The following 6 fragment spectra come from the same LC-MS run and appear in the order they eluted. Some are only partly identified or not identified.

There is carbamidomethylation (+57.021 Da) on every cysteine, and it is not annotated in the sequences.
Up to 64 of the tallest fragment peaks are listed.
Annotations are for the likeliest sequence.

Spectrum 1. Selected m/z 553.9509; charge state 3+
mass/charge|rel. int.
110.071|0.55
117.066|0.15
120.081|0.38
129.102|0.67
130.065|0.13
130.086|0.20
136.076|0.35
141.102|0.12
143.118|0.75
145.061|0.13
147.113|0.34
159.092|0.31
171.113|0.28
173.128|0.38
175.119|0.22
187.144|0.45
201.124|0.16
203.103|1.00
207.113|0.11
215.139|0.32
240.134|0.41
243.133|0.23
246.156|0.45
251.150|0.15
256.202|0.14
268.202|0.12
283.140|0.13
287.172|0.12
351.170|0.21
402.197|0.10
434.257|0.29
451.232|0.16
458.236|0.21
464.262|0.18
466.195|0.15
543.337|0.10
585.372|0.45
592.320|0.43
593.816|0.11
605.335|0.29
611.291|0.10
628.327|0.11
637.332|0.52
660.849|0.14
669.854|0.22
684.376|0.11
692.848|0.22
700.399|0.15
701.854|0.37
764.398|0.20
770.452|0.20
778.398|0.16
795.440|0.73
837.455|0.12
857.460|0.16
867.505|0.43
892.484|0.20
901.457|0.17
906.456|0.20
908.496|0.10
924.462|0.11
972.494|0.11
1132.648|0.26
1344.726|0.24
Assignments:
| m/z | ion |
|---|---|
| 110.071 | imm(H) |
| 117.066 | a2 |
| 129.102 | y1-18 |
| 130.086 | y1-17 |
| 145.061 | b2 |
| 147.113 | y1 |
| 240.134 | b3-18 |
| 287.172 | y3-64 |
| 351.170 | y3 |
| 402.197 | y4-64 |
| 451.232 | y8^2+ |
| 466.195 | y4 |
| 593.816 | y11^2+ |
| 605.335 | y12-64^2+ |
| 628.327 | y12-18^2+ |
| 637.332 | y12^2+ |
| 669.854 | y13-64^2+ |
| 692.848 | y13-18^2+ |
| 700.399 | y7-64 |
| 701.854 | y13^2+ |
| 764.398 | y7 |
| 837.455 | y8-64 |
| 901.457 | y8 |
| 908.496 | y9-64 |
| 972.494 | y9 |
Peptide matches:
* GSLESTLAHGLKN[Deamidated]GM[Oxidation]K (confident, 99%)

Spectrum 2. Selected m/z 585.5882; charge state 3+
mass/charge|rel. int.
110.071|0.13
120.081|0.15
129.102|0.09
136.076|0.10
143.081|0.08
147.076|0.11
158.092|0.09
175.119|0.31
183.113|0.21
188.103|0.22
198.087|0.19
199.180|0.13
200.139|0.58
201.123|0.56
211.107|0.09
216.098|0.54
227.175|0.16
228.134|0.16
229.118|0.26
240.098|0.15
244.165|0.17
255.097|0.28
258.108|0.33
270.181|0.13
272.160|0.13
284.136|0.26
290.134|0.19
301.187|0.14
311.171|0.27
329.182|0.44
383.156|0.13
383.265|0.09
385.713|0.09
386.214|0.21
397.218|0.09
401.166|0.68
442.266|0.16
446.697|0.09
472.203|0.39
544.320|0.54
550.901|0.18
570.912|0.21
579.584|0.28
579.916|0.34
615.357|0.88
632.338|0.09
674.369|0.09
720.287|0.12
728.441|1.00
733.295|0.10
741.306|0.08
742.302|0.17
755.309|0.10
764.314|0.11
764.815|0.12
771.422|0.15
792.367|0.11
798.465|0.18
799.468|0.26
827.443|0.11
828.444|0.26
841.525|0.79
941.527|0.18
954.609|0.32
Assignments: -
Peptide matches: unassigned

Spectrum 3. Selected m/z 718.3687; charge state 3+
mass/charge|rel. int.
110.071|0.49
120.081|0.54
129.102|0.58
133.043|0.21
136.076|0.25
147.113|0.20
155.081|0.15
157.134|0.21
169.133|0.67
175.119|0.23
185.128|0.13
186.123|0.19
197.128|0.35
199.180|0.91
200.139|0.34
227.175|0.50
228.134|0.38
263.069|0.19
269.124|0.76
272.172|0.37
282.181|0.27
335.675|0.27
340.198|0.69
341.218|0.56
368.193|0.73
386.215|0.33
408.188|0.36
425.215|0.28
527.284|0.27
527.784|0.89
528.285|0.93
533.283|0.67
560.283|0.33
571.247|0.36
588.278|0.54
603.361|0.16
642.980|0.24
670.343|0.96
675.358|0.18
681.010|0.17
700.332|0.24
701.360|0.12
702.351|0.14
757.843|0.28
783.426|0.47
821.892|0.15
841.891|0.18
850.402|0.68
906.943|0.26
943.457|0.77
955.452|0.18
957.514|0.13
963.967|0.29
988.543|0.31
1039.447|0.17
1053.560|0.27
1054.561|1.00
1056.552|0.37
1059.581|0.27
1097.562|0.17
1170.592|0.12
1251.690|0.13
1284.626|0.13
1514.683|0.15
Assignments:
| m/z | ion |
|---|---|
| 110.071 | imm(H) |
| 120.081 | imm(F) |
| 133.043 | imm(C(cam)) |
| 175.119 | y1 |
| 186.123 | internal GK |
| 199.180 | a2 |
| 200.139 | internal LN-28 |
| 227.175 | b2 |
| 228.134 | internal LN |
| 272.172 | y2 |
| 335.675 | y5^2+ |
| 341.218 | b3 |
| 386.215 | y3 |
| 533.283 | y4 |
| 642.980 | y16^3+ |
| 670.343 | y5 |
| 700.332 | y11^2+ |
| 757.843 | y12^2+ |
| 783.426 | y6 |
| 821.892 | y13^2+ |
| 841.891 | y14-17^2+ |
| 850.402 | y14^2+ |
| 906.943 | y15^2+ |
| 943.457 | y7 |
| 955.452 | y16-17^2+ |
| 963.967 | y16^2+ |
| 1097.562 | b10 |
| 1170.592 | y9 |
| 1284.626 | y10 |
| 1514.683 | y12 |
Peptide matches:
* LLNLGKDDNNLCLHFNPR (confident, 99%)

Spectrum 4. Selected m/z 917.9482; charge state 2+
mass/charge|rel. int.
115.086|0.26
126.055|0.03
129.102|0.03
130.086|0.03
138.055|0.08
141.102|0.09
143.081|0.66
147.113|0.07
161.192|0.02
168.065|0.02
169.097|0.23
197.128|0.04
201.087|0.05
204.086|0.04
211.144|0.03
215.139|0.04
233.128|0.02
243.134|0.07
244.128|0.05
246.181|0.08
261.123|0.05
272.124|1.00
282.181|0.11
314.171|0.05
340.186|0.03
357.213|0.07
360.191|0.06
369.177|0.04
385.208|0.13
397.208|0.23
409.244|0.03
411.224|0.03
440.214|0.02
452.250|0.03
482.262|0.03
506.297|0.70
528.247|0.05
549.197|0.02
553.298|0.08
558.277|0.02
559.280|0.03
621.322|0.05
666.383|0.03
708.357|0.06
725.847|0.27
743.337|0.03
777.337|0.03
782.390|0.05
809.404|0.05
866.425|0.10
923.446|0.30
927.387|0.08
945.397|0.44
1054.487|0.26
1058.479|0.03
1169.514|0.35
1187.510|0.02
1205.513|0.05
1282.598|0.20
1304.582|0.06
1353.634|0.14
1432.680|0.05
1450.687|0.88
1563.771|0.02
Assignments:
| m/z | ion |
|---|---|
| 115.086 | a2 |
| 129.102 | y1-18 |
| 130.086 | y1-17 |
| 141.102 | internal PA-28 |
| 143.081 | b2 |
| 147.113 | y1 |
| 169.097 | internal PA |
| 201.087 | internal AE |
| 211.144 | internal LP |
| 215.139 | internal EL-28 |
| 233.128 | internal PY-28 |
| 243.134 | internal EL |
| 244.128 | a3 |
| 246.181 | y2 |
| 261.123 | internal PY |
| 272.124 | b3 |
| 282.181 | internal LPA |
| 314.171 | internal AEL |
| 340.186 | internal ELP |
| 357.213 | a4 |
| 360.191 | internal PYV |
| 385.208 | b4 |
| 397.208 | internal PALD |
| 409.244 | y3 |
| 411.224 | internal AELP |
| 482.262 | b5 |
| 506.297 | y4 |
| 528.247 | internal PALDM |
| 553.298 | b6 |
| 621.322 | y5 |
| 666.383 | b7 |
| 708.357 | y6 |
| 725.847 | y14^2+ |
| 782.390 | y15^2+ |
| 809.404 | y7 |
| 866.425 | y8 |
| 923.446 | y9 |
| 1054.487 | y10 |
| 1169.514 | y11 |
| 1282.598 | y12 |
| 1353.634 | y13 |
| 1432.680 | y14-18 |
| 1450.687 | y14 |
| 1563.771 | y15 |
Peptide matches:
* AAELPALDMGGTSDPYVK (confident, 99%)

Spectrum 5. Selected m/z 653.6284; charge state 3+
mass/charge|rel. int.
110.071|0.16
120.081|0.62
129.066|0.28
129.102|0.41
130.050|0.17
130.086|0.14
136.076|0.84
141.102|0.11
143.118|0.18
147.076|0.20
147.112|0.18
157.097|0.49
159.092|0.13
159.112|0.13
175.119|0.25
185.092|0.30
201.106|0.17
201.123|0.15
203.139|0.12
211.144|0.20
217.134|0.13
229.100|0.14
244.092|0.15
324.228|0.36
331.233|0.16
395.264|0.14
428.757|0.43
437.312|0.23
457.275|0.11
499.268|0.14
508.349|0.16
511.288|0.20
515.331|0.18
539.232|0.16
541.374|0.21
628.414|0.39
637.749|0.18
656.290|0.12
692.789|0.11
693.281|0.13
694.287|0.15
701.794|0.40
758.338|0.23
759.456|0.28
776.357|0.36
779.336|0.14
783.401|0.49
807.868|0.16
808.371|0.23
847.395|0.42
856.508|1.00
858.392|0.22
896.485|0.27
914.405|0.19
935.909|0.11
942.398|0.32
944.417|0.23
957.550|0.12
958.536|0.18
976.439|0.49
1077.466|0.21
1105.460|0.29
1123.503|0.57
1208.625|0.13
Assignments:
| m/z | ion |
|---|---|
| 129.066 | b2 |
| 129.102 | y1-18 |
| 130.086 | y1-17 |
| 136.076 | imm(Y) |
| 147.112 | y1 |
| 244.092 | b3 |
| 692.789 | y11-18^2+ |
| 693.281 | y11-17^2+ |
| 701.794 | y11^2+ |
| 758.338 | y12^2+ |
| 807.868 | y13^2+ |
| 808.371 | y13^2+ 13C |
| 858.392 | y14^2+ |
| 935.909 | y16-17^2+ |
| 944.417 | y16^2+ |
Peptide matches:
* AGDTVIPLYIPQCGECK and a calcium ion in place of two protons (+37.947 Da), position not fixed by the fragments (unlikely, 30%)
* AGDTEEDRESPEPAAASAR (unlikely, 5%)
* another sequence or form (likely, 65%)
Different peptides fit this precursor.

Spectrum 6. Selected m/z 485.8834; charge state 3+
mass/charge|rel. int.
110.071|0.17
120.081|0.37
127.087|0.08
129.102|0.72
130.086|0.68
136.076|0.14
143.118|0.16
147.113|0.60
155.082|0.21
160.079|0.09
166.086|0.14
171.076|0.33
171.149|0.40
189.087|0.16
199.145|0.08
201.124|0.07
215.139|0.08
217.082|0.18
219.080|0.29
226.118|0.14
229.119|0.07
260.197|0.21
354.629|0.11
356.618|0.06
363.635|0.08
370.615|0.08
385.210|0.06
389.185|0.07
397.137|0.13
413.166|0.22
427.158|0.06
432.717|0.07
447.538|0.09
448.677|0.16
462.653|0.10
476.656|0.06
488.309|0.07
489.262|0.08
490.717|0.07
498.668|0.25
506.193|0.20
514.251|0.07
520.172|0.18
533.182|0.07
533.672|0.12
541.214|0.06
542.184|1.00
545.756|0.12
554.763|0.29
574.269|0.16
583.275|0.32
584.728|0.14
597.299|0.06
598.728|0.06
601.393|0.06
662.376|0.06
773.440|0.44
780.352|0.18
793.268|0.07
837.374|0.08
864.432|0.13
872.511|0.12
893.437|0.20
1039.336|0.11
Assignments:
| m/z | ion |
|---|---|
| 129.102 | y1-18 |
| 130.086 | y1-17 |
| 147.113 | y1 |
| 219.080 | a2 |
| 260.197 | y2 |
| 427.158 | b4-18 |
| 447.538 | y11^3+ |
| 488.309 | y4 |
| 506.193 | internal PE[Cation:Ca]QL |
| 545.756 | y9-18^2+ |
| 554.763 | y9^2+ |
Peptide matches:
* DMTPEQLDDILK, carrying a calcium ion in place of two protons (+37.947 Da) at an undetermined site (possible, 40%)
* another sequence or form (possible, 60%)

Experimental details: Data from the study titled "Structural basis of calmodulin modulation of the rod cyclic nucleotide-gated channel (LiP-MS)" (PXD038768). Species sampled: Bos taurus. Rod outer segments in LiP buffer, calmodulin titration, 5 min proteinase K or water, boiled, deoxycholate, TCEP/iodoacetamide, trypsin/Lys-C, C18 cleanup; Easy-nLC 1200 C18 120 min gradient, Orbitrap Exploris 480, 41-window DIA; pooled DDA for library. Experimental condition: material: rod outer segment membranes. Proteolytic enzyme: trypsin. Instrument and fragmentation method: Orbitrap Exploris 480, HCD.